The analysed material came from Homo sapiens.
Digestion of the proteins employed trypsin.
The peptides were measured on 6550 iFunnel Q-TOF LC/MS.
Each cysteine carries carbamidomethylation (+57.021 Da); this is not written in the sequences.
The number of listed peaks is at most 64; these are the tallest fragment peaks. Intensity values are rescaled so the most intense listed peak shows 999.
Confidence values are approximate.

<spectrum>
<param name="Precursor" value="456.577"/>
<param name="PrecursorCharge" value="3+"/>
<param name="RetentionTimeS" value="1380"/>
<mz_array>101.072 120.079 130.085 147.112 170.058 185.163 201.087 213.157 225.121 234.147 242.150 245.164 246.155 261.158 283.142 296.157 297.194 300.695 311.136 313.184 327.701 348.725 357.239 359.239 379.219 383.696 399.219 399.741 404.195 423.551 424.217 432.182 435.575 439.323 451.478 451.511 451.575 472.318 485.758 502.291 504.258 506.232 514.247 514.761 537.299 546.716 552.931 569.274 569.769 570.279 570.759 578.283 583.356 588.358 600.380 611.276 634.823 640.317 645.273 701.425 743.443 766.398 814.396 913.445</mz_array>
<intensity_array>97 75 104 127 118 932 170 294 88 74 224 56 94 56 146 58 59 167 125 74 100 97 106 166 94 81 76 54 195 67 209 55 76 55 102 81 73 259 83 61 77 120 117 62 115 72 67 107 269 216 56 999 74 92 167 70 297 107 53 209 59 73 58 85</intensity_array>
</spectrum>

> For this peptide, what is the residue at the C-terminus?
K (lysine).

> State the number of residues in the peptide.
A total of 11 residues.

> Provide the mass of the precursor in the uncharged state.
Neutral mass = 3 × (m/z − 1.00728) = 1366.709 Da.

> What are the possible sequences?
  VLQNFSFKPCK - confident

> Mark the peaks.
147.112 [y1]; 404.195 [y3]; 766.398 [y6]; 383.696 [y6^2+]; 913.445 [y7]; 514.247 [y8^2+]; 578.283 [y9^2+]; 634.823 [y10^2+]; 423.551 [y10^3+]; 213.157 [b2]; 130.085 [y1-NH3]; 569.274 [y9-H2O^2+]; 569.769 [y9-NH3^2+]; 185.163 [a2]; 242.150 [internal-LQ]; 120.079 [Imm-F]